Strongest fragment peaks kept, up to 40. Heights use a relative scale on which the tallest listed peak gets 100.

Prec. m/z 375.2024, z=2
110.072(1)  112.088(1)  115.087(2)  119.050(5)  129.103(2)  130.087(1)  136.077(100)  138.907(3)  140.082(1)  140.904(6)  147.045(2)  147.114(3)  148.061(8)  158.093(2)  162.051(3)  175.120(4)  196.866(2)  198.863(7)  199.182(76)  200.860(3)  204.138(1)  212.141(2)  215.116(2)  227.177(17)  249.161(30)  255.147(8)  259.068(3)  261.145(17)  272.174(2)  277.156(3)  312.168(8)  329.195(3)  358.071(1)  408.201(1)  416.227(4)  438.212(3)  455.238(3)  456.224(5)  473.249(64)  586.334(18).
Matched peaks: immonium Y 136.077 | y5 473.249 | a2 249.161 | y6 586.334 | y3-NH3 312.168 | y2-NH3 255.147 | y5-NH3 456.224 | y4 416.227 | y1 175.120 | y3 329.195 | y5-H2O 455.238 | b2 277.156 | y1-NH3 158.093 | y2 272.174 | immonium R-NH3 112.088
Potential peptides:
1. YLGSGPR: 99%
Modified residues: none
Cleavages seen: 6 of 6
Precursor neutral mass: 748.390 Da
Order not fixed by the main ion series: none

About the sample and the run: Sampled organism(s): Candida albicans. Recorded for this sample: material: isolated mitochondria; extract: FASP trypsin digest. The protein sample was treated with trypsin for digestion. Spectra from LTQ Orbitrap Elite, fragmentation method HCD.